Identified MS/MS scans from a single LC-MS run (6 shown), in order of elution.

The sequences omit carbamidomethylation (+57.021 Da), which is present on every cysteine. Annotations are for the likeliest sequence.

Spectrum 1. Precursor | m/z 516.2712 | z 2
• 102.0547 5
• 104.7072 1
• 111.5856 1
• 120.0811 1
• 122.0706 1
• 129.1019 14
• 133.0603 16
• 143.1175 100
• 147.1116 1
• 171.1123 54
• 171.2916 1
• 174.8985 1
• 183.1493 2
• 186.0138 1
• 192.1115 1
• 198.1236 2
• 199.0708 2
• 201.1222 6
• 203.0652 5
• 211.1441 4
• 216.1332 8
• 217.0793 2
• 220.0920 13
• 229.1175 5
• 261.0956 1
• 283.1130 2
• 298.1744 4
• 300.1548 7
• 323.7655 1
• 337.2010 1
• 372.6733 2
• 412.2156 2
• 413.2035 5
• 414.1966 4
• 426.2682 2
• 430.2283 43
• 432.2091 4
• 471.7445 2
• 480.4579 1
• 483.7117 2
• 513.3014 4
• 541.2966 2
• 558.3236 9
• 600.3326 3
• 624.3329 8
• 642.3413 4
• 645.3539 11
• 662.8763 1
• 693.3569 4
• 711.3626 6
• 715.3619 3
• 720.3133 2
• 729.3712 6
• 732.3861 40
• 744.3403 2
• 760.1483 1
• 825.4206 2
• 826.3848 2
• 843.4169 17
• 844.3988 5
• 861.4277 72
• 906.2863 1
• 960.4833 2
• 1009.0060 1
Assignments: 102.0547 is imm. E | 133.0603 is y1 | 143.1175 is a2 | 171.1123 is b2 | 183.1493 is int(PL-CO) | 198.1236 is int(SK-H2O) | 199.0708 is int(ES-H2O) | 201.1222 is int(LS) | 203.0652 is y2-NH3 | 211.1441 is int(PL) | 216.1332 is int(SK) | 217.0793 is int(ES) | 220.0920 is y2 | 229.1175 is int(VE) | 298.1744 is int(PLS) | 300.1548 is b3 | 412.2156 is y4-H2O | 413.2035 is y4-NH3 | 426.2682 is int(SKPL) | 430.2283 is y4 | 432.2091 is int(ESSK) | 471.7445 is y9-H2O++ | 541.2966 is y5-NH3 | 558.3236 is y5 | 645.3539 is y6 | 715.3619 is y7-NH3 | 732.3861 is y7 | 843.4169 is y8-H2O | 844.3988 is y8-NH3 | 861.4277 is y8
Suggested sequence: AVESSKPLSN
Chance of being right: 99%
Mass error: -1.6 ppm | Backbone bonds with an ion: 7 of 9

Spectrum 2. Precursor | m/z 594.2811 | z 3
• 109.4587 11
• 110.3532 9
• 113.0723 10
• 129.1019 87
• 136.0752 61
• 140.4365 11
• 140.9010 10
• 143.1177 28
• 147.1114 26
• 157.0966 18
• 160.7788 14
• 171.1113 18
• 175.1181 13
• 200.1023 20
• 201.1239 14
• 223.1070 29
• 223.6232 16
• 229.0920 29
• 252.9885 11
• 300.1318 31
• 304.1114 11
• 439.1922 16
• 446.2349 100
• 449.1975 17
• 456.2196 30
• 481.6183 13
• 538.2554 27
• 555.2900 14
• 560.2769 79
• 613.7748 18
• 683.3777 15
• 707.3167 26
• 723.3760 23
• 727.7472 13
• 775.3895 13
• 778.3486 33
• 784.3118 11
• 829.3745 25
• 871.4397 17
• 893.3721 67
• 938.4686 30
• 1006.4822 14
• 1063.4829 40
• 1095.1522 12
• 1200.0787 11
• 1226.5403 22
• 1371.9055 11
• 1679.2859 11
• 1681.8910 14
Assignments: 129.1019 is a2 | 136.0752 is imm. Y | 143.1177 is int(AV-CO) | 157.0966 is b2 | 171.1113 is int(AV) | 175.1181 is y1 | 223.6232 is y4++ | 229.0920 is int(NN) | 300.1318 is int(NNA) | 439.1922 is b5-NH3 | 446.2349 is y4 | 456.2196 is b5 | 538.2554 is b6-NH3 | 555.2900 is b6 | 560.2769 is y5 | 613.7748 is y11++ | 707.3167 is y6 | 778.3486 is y7 | 829.3745 is y8-CH4SO | 871.4397 is b9-NH3 | 893.3721 is y8 | 1063.4829 is y10 | 1226.5403 is y11
Suggested sequence: GVNNAVYGIDAM[+15.9949]NPSSR
Chance of being right: 99%
Mass error: +0.3 ppm | Backbone bonds with an ion: 10 of 16

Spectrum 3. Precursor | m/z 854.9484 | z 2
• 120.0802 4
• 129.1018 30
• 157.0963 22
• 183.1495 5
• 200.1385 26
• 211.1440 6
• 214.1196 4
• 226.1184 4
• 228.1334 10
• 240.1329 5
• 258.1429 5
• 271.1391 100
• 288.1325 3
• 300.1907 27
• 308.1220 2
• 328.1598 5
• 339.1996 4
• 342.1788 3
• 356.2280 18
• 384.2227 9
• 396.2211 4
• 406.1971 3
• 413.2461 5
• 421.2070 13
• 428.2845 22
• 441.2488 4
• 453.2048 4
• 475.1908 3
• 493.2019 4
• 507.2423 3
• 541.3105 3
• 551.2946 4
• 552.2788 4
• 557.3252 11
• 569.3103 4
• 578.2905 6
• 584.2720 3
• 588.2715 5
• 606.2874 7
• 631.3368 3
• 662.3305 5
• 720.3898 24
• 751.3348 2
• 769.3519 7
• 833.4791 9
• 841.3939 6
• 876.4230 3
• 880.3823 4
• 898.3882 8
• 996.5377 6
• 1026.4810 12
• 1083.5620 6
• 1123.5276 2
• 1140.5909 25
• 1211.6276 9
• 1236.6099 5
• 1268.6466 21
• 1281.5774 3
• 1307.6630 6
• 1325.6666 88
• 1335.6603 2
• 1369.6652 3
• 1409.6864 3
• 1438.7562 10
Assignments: 129.1018 is a2 | 157.0963 is b2 | 183.1495 is int(PL-CO) | 200.1385 is int(NI-CO) | 211.1440 is int(PL) | 214.1196 is int(VN) | 228.1334 is int(NI) | 240.1329 is int(EK-H2O) | 258.1429 is int(EK) | 271.1391 is b3 | 300.1907 is y3 | 308.1220 is int(GSY) | 342.1788 is int(NIGG) | 356.2280 is a4 | 384.2227 is b4 | 406.1971 is int(IYE) | 413.2461 is a5 | 421.2070 is int(YEK) | 428.2845 is y4 | 441.2488 is b5 | 551.2946 is b7-H2O | 552.2788 is b7-NH3 | 557.3252 is y5 | 720.3898 is y6 | 833.4791 is y7 | 876.4230 is b10 | 996.5377 is y8 | 1083.5620 is y9 | 1140.5909 is y10 | 1211.6276 is y11 | 1268.6466 is y12 | 1307.6630 is y13-H2O | 1325.6666 is y13 | 1409.6864 is b14 | 1438.7562 is y14
Suggested sequence: GVNIGGAGSYIYEKPLA
Chance of being right: 99%
Mass error: -0.5 ppm | Backbone bonds with an ion: 13 of 16

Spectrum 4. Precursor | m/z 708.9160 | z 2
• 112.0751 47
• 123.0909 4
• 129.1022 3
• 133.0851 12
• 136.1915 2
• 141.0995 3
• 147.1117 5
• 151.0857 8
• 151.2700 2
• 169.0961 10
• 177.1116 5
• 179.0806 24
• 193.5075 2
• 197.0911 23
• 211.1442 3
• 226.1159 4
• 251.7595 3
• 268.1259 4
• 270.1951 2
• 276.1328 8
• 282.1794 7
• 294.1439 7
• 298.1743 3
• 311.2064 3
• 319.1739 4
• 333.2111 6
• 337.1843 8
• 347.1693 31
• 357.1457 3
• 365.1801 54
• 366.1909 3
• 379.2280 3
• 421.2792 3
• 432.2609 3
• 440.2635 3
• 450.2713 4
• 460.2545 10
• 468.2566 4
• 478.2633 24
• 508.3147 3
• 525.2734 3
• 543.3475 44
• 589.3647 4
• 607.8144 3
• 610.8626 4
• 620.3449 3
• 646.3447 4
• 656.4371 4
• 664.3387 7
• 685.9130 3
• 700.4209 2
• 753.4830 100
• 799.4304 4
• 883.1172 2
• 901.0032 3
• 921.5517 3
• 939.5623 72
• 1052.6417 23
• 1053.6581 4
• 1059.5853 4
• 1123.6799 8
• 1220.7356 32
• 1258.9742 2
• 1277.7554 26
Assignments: 112.0751 is a1 | 129.1022 is y1-H2O | 147.1117 is y1 | 169.0961 is a2 | 179.0806 is b2-H2O | 197.0911 is b2 | 211.1442 is int(PL) | 226.1159 is int(GPA) | 276.1328 is b3-H2O | 282.1794 is int(PAL) | 294.1439 is b3 | 298.1743 is int(PLS) | 333.2111 is y3 | 337.1843 is a4 | 347.1693 is b4-H2O | 365.1801 is b4 | 421.2792 is int(PLPL) | 450.2713 is a5 | 460.2545 is b5-H2O | 468.2566 is int(PALW) | 478.2633 is b5 | 543.3475 is y5 | 656.4371 is y6 | 664.3387 is b6 | 753.4830 is y7 | 921.5517 is y8-H2O | 939.5623 is y8 | 1052.6417 is y9 | 1123.6799 is y10 | 1220.7356 is y11 | 1277.7554 is y12
Suggested sequence: [+42.0106]-PGPALWPLPLSVK
Chance of being right: 99%
Mass error: -0.2 ppm | Backbone bonds with an ion: 10 of 12

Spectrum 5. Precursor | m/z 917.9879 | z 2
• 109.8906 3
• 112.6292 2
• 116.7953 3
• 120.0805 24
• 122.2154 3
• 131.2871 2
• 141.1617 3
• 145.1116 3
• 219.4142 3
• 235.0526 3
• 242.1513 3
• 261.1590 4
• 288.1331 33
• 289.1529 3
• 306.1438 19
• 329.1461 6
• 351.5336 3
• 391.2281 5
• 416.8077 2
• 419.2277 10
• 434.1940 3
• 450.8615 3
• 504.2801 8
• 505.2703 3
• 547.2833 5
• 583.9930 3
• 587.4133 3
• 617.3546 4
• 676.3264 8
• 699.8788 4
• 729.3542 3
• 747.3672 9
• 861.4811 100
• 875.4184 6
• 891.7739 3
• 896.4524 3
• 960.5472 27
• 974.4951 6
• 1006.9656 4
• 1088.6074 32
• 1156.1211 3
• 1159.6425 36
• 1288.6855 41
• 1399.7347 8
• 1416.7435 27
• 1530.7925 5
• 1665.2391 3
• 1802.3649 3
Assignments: 120.0805 is imm. F | 242.1513 is int(LQ) | 261.1590 is int(FL) | 288.1331 is b3-H2O | 306.1438 is b3 | 329.1461 is int(QEA) | 419.2277 is b4 | 504.2801 is y4 | 547.2833 is b5 | 617.3546 is y5 | 676.3264 is b6 | 729.3542 is b7-H2O | 747.3672 is b7 | 861.4811 is y7 | 875.4184 is b8 | 960.5472 is y8 | 974.4951 is b9 | 1088.6074 is y9 | 1159.6425 is y10 | 1288.6855 is y11 | 1416.7435 is y12
Suggested sequence: ASFLQEAQVPFLSLER
Chance of being right: 99%
Mass error: -0.7 ppm | Backbone bonds with an ion: 9 of 15

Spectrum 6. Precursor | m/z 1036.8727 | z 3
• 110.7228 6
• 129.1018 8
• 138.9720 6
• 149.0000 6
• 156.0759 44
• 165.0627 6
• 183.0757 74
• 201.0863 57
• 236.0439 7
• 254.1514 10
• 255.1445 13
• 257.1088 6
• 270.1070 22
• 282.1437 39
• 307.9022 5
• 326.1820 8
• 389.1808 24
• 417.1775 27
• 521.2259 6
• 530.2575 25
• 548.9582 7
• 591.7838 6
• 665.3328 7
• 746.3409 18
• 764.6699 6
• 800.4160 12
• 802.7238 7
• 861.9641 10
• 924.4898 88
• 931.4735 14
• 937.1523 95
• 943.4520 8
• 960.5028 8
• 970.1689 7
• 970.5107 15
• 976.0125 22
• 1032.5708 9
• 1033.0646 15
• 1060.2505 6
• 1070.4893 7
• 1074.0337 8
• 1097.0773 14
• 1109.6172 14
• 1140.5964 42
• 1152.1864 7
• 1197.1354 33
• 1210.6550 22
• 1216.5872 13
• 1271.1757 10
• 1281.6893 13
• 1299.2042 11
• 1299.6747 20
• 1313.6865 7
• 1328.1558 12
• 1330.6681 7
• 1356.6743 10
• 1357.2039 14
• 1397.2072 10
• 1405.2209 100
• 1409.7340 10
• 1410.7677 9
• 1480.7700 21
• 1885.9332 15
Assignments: 156.0759 is y1 | 183.0757 is b2-H2O | 201.0863 is b2 | 255.1445 is y2 | 270.1070 is int(PDG) | 282.1437 is b3-H2O | 326.1820 is y3 | 389.1808 is int(PQY) | 417.1775 is int(PDGF) | 530.2575 is int(PDGFL) | 924.4898 is y8 | 937.1523 is y26+++ | 970.1689 is y27+++ | 970.5107 is y27+++ isotope | 976.0125 is y18++ | 1032.5708 is y19++ | 1033.0646 is y19++ isotope | 1097.0773 is y20++ | 1109.6172 is y10 | 1140.5964 is y21++ | 1197.1354 is y22++ | 1210.6550 is y11 | 1281.6893 is y12 | 1299.2042 is y24++ | 1405.2209 is y26++ | 1409.7340 is y13 | 1480.7700 is y14
Suggested sequence: [+42.0106]-ASVPDGFLSELTQQLAQATGKPPQYIAVH
Chance of being right: 99%
Mass error: +1.1 ppm | Backbone bonds with an ion: 17 of 28

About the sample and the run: Sample from Homo sapiens. The fragmentation method was HCD.